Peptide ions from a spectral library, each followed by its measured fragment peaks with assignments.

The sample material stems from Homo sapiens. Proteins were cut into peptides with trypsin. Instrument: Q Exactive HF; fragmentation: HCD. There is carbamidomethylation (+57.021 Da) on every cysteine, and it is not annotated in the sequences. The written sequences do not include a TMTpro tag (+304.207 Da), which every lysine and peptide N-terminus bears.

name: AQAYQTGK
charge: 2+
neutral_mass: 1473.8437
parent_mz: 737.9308
msms:
  110.072: 10
  114.092: 14
  115.089: 10
  118.105: 6
  119.102: 5
  156.077: 4
  173.150: 8
  179.170: 3
  200.103: 4
  214.858: 4
  230.171: 40
  233.180: 17
  235.120: 3
  276.101: 3
  305.215: 29  # intact tag
  348.257: 15  # a1
  369.225: 5  # y4++
  376.252: 53  # b1
  388.287: 7
  451.321: 21  # y1
  476.316: 5  # a2
  504.311: 39  # b2
  508.342: 30  # y2
  547.351: 8  # a3
  548.362: 4
  575.348: 34  # b3
  609.390: 32  # y3
  668.354: 3
  710.416: 7
  711.419: 9
  720.426: 8  # y4-NH3
  729.428: 4
  729.921: 9
  755.438: 4
  817.435: 3
  836.449: 4
  838.480: 3  # a5
  839.479: 7
  866.471: 16  # b5
  867.473: 29
  893.471: 6
  900.511: 11  # y5
  901.516: 25
  967.521: 4  # b6
  968.522: 14
  971.549: 6  # y6
  972.552: 18
  1025.547: 7
  1043.556: 4
  1083.582: 6
  1091.575: 3
  1099.604: 4  # y7
  1100.611: 12
  1171.649: 8
  1243.680: 5
  1246.692: 11
  1297.696: 8
  1302.722: 5
  1303.719: 13
  1314.719: 25
  1315.719: 60
  1319.735: 16
  1320.737: 74
  1321.738: 100
Posterior probability: 99%

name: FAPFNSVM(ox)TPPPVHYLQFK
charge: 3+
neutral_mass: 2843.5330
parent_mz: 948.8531
msms:
  110.072: 15  # H immonium
  195.113: 6  # internal PP
  230.170: 17
  233.180: 9
  249.091: 7  # internal M(ox)T
  294.182: 6  # internal PPV
  301.130: 8  # internal HY
  305.214: 14  # intact tag
  310.690: 7
  359.171: 16  # internal PFN
  363.239: 9
  391.234: 17  # internal PPPV
  424.288: 15  # a1
  428.193: 8
  431.239: 6  # internal PPVH
  446.204: 6  # internal PFNS
  451.320: 37  # y1
  452.283: 52  # b1
  475.757: 23
  484.762: 18
  495.325: 7  # a2
  500.298: 7
  522.318: 7
  523.320: 100  # b2
  525.290: 9
  528.294: 11  # internal PPPVH
  570.332: 10  # y6++
  598.388: 33  # y2
  691.356: 7  # internal PPPVHY
  707.391: 6  # internal PPVHYL
  709.422: 8  # y3-NH3
  716.917: 31  # y9++
  726.448: 27  # y3
  739.452: 6  # a4
  765.444: 46  # y10++
  767.442: 27  # b4
  804.437: 6
  839.531: 34  # y4
  881.485: 23  # b5
  932.502: 7
  950.506: 19  # b6-H2O
  968.516: 28  # b6
  1002.595: 35  # y5
  1039.593: 11  # a7
  1049.575: 9  # b7-H2O
  1067.585: 28  # b7
  1079.565: 6
  1139.653: 22  # y6
  1150.623: 14  # b8-CH4SO
  1207.654: 6
  1214.617: 10  # b8
  1233.656: 8
  1251.671: 12  # b9-CH4SO
  1271.654: 6
  1315.662: 11  # b9
  1335.774: 18  # y8
  1368.750: 6
  1369.751: 8
  1374.765: 7
  1375.762: 9
  1432.830: 28  # y9
  1529.880: 26  # y10
  1737.015: 5
  1742.045: 8
Posterior probability: 99%